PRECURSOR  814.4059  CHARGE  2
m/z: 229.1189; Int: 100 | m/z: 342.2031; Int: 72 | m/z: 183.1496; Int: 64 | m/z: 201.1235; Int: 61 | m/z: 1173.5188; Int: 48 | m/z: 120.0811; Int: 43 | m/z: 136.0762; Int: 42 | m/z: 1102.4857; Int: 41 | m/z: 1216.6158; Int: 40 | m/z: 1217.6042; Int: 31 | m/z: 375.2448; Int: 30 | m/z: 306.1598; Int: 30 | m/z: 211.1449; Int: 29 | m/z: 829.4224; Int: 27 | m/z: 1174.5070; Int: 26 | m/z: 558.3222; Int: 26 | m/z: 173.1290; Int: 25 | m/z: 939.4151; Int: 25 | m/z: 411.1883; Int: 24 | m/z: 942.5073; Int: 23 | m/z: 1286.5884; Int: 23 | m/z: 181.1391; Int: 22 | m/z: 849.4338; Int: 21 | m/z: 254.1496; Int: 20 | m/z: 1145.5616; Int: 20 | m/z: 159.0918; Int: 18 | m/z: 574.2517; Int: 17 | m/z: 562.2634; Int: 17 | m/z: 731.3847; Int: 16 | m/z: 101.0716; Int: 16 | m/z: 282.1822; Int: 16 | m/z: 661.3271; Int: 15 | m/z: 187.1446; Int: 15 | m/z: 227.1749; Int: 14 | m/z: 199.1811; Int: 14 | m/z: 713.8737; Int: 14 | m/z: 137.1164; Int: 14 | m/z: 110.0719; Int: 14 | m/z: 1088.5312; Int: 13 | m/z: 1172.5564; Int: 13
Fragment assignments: y4 (562.2634), y5 +V (661.3271), y7 +YD (939.4151), y8 +Y (1102.4857), y9 +A (1173.5188), y10 +I (1286.5884), b2 +DL (229.1189), b3 +L (342.2031), y1-H2O (137.1164), a2 (201.1235), immonium Y (136.0762)
Potential peptides:
1. DLLIAYYDVDYEK(+8.01), probability 99%
Mods: a heavy SILAC label on K13; Chemical formula: C70[13C]6H110N12[15N]2O25; Theoretical neutral mass: 1626.7909 Da; Mass error: +3.9 ppm; Intensity explained: 40%; Backbone bonds with an ion: 7 of 12; From protein: Protein disulfide-isomerase A3 (PDIA3, P30101); Location: 259-271; Organism: Homo sapiens; Order not shown by the fragments: D1-L2, Y7-D8, D10-K13

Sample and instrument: Organism(s): Homo sapiens. Experimental condition: strain: SNU-1; material: cells; health: stomach cancer; fraction: fraction 7. The peptides result from digestion with trypsin. Setup: Q Exactive, HCD.